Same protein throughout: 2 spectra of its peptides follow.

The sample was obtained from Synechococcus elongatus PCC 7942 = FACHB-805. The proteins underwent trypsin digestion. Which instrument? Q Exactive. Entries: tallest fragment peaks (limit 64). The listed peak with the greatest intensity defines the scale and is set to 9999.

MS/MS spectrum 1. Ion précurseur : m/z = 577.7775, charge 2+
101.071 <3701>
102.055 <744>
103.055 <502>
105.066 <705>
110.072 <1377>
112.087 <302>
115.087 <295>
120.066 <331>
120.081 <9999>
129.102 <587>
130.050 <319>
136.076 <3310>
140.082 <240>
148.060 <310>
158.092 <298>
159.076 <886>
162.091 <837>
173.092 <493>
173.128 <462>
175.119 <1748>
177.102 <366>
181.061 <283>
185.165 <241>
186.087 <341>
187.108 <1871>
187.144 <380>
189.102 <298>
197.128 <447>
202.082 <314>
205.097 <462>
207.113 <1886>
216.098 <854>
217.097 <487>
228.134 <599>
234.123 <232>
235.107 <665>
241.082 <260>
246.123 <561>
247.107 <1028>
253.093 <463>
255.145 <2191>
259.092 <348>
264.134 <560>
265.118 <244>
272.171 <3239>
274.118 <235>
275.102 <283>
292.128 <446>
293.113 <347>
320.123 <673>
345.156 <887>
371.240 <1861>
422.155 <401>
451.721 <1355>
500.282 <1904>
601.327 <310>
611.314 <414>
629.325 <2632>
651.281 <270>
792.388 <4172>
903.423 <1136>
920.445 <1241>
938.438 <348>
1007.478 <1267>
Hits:
#1 FSQYEEVPR (very strong, 99%)
Matched peaks: imm Q = 101.071, imm E = 102.055, imm R-NH3 = 112.087, imm F = 120.081, imm Y = 136.076, y1-NH3 = 158.092, y1 = 175.119, int. VP = 197.128, a2 = 207.113, int. SQ = 216.098, b2-H2O = 217.097, b2 = 235.107, int. EE-H2O = 241.082, y2-NH3 = 255.145, int. EE = 259.092, int. QY-CO = 264.134, int. YE-CO = 265.118, y2 = 272.171, int. YE-H2O = 275.102, int. QY = 292.128, int. YE = 293.113, b3-H2O = 345.156, y3 = 371.240, int. YEE = 422.155, y7-H2O++ = 451.721, y4 = 500.282, y5-H2O = 611.314, y5 = 629.325, y6 = 792.388, y7-NH3 = 903.423, y7 = 920.445, y8 = 1007.478

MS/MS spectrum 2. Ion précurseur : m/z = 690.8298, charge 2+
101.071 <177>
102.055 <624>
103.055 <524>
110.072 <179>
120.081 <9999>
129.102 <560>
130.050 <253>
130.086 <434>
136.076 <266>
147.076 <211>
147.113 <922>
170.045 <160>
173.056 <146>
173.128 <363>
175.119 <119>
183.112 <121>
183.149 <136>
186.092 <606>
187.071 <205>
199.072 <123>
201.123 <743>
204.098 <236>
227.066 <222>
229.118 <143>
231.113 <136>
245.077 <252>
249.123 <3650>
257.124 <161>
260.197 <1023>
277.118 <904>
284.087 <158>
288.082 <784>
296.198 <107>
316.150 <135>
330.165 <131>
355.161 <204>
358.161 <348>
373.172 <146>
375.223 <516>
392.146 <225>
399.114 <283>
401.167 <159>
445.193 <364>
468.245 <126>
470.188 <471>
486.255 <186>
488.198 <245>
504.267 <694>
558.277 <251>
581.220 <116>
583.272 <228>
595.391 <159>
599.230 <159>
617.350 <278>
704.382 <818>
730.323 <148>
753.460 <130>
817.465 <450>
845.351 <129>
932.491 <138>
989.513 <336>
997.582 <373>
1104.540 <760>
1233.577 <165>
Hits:
#1 FEDGDLSIEDIK (very strong, 99%)
Matched peaks: imm E = 102.055, imm F = 120.081, y1-H2O = 129.102, y1-NH3 = 130.086, y1 = 147.113, int. DG = 173.056, int. LS-CO = 173.128, int. LS-H2O = 183.112, int. LS = 201.123, int. ED-H2O = 227.066, int. DL = 229.118, int. ED = 245.077, a2 = 249.123, y2 = 260.197, b2 = 277.118, int. DGD = 288.082, int. DLS = 316.150, int. SIE = 330.165, int. IED = 358.161, int. GDLS = 373.172, y3 = 375.223, b3 = 392.146, int. DGDL = 401.167, int. SIED = 445.193, y4-H2O = 486.255, y4 = 504.267, y5 = 617.350, y6 = 704.382, y7 = 817.465, y8 = 932.491, y9 = 989.513, y10 = 1104.540, y11 = 1233.577

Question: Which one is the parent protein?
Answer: Elongation factor G (fusA, Q31PV4).

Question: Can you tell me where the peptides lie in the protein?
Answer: FEDGDLSIEDIK (230-241), FSQYEEVPR (672-680).

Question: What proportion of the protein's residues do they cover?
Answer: Coverage 3% (21/694 residues).